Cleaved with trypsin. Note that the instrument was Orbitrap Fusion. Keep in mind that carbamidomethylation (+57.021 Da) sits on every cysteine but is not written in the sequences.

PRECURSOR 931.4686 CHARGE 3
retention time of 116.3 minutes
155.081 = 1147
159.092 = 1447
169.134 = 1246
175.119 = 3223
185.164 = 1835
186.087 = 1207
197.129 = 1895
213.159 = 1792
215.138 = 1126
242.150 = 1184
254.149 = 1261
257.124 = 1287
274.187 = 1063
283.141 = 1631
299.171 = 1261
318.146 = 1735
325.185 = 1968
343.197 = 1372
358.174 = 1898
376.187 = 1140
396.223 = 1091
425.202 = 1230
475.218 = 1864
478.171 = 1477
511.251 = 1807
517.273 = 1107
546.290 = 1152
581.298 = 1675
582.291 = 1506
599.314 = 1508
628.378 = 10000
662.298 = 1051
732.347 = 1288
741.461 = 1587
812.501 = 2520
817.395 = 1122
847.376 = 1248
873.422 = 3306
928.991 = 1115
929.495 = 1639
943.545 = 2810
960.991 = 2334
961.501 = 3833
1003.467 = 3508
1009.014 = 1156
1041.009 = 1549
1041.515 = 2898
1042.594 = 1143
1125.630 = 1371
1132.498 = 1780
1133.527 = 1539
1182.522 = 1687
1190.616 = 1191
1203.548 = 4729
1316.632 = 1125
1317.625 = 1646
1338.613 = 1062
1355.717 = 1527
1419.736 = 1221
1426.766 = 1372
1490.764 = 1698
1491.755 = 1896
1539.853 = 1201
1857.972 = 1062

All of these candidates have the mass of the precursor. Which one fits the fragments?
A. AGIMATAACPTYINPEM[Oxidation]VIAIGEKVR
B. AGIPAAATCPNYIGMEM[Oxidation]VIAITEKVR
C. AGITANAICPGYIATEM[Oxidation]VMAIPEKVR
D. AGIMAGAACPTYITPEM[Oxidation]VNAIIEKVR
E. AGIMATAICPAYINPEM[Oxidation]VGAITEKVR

Answer: C, AGITANAICPGYIATEM[Oxidation]VMAIPEKVR. Matches (b and y ions) = 4 for A, 3 for B, 14 for C, 3 for D and 3 for E.

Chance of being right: 90%
Peak identities: 175.12 y1; 242.15 b3; 257.12 int. ANA; 274.19 y2; 299.17 int. NAI; 318.15 int. PGY; 325.19 b4-H2O; 343.20 b4; 358.17 int. TANA; 396.22 b5-H2O; 478.17 int. CPGY; 511.25 b6-NH3; 581.30 b7-H2O; 582.29 b7-NH3; 599.31 b7; 628.38 y5; 741.46 y6; 812.50 y7; 943.55 y8; 960.99 y17(2+); 961.50 y17(2+) isotope; 1009.01 y18-CH4SO(2+); 1041.01 y18(2+); 1041.52 y18(2+) isotope; 1042.59 y9; 1419.74 y12; 1426.77 y13-CH4SO; 1490.76 y13; 1491.76 y13 isotope; 1539.85 y14-CH4SO